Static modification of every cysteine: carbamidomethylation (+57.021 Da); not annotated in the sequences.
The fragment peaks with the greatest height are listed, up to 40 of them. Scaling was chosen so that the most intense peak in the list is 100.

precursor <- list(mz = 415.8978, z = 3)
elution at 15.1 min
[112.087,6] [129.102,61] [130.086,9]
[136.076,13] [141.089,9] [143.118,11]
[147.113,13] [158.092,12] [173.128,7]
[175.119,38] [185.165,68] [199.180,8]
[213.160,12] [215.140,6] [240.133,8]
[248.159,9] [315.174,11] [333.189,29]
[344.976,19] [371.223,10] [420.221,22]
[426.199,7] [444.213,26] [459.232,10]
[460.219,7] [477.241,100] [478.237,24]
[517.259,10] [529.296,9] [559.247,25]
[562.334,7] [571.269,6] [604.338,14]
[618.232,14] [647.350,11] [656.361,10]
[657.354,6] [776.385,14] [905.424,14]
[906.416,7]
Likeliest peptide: IVKEEGIGSGTR - secure
PTMs: none | Elemental formula: C52H92N16O19 | Explained intensity: 57% | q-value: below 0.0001 | Protein match: Alanine--tRNA ligase (alaS, Q04JW5) | Residues: 685-696 | Species: Streptococcus pneumoniae | Measured neutral mass: 1244.672 Da | Order taken from the database: I1-V2, G10-T11
Interpreted peaks:
175.12  y1
333.19  y3
420.22  y4
477.24  y5
647.35  y7
776.39  y8
905.42  y9
517.26  y10(2+)
213.16  b2
656.36  b6
158.09  y1-NH3
315.17  y3-H2O
459.23  y5-H2O
460.22  y5-NH3
444.21  y9-H2O(2+)
185.17  a2
112.09  Imm-R-NH3

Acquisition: Species in the dataset: Streptococcus pneumoniae TIGR4 and Streptococcus pneumoniae D39. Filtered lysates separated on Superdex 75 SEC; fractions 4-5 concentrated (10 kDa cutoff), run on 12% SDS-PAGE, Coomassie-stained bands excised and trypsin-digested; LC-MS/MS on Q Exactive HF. Sample details: strain: TIGR4; genotype: wild type; material: cell lysate; extract: size-exclusion fractions 4-5, >10 kDa, SDS-PAGE band. The proteins underwent trypsin digestion. The mass spectrometer was Q Exactive HF.